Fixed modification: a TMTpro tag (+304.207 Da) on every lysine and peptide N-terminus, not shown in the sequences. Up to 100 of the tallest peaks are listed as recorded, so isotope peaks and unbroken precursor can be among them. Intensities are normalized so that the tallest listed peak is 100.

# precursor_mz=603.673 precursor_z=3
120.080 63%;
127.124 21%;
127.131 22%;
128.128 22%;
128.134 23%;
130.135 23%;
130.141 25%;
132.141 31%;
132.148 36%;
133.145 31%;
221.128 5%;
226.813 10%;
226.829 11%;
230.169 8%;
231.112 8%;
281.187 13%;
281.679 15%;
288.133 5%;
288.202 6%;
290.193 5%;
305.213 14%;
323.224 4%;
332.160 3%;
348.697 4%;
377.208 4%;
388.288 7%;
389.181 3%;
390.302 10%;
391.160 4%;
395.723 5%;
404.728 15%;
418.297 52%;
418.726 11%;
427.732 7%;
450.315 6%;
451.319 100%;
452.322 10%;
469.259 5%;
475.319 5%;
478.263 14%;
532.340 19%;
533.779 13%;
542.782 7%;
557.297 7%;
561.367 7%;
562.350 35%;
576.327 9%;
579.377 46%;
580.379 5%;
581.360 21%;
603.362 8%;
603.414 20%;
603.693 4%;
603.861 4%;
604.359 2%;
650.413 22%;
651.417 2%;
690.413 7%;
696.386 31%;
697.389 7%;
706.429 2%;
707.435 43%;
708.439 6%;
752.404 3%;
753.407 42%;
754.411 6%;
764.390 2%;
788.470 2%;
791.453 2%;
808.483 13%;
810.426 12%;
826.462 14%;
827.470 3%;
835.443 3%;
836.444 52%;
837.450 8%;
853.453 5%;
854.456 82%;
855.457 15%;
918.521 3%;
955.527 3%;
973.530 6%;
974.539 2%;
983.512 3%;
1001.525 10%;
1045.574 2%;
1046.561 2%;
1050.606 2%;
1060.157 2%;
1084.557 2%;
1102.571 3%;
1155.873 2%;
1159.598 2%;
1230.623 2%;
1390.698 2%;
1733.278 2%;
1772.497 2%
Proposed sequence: IYDGTFTGAQK (99%)
Theoretical neutral mass: 1807.9965 Da
Explained intensity: 77%
Cleavages seen: 10 of 10
Species: Bdellovibrio bacteriovorus
Precursor neutral mass: 1807.997 Da
Stretches of unproven order: none
Fragment ions: 120.080 -> imm. F; 127.124 -> reporter ion; 127.131 -> reporter ion; 128.128 -> reporter ion; 128.134 -> reporter ion; 130.135 -> reporter ion; 130.141 -> reporter ion; 132.141 -> reporter ion; 132.148 -> reporter ion; 133.145 -> reporter ion; 281.679 -> y2-NH3 2+; 290.193 -> y2 2+; 305.213 -> cleaved tag; 390.302 -> a1; 418.297 -> b1; 451.319 -> y1; 452.322 -> y1 iso1; 561.367 -> y2-H2O; 562.350 -> y2-NH3; 579.377 -> y2; 580.379 -> y2 iso1; 581.360 -> b2; 650.413 -> y3; 651.417 -> y3 iso1; 690.413 -> y4-NH3; 696.386 -> b3; 697.389 -> b3 iso1; 707.435 -> y4; 708.439 -> y4 iso1; 753.407 -> b4; 754.411 -> b4 iso1; 791.453 -> y5-NH3; 808.483 -> y5; 826.462 -> a5; 827.470 -> a5 iso1; 836.444 -> b5-H2O; 837.450 -> b5-H2O iso1; 854.456 -> b5; 855.457 -> b5 iso1; 973.530 -> a6; 974.539 -> a6 iso1; 983.512 -> b6-H2O; 1001.525 -> b6; 1084.557 -> b7-H2O; 1102.571 -> b7; 1159.598 -> b8; 1230.623 -> b9

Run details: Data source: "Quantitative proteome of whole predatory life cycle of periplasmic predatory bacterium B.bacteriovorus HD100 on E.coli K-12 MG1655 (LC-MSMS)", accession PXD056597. The specimen is from Bdellovibrio bacteriovorus HD100. Conditions of this sample: strain: HD100 and K-12 MG1655; material: cell pellet; genotype: wild type; medium: Ca/HEPES buffer. Protease: trypsin. Acquisition was done on Orbitrap Fusion Lumos.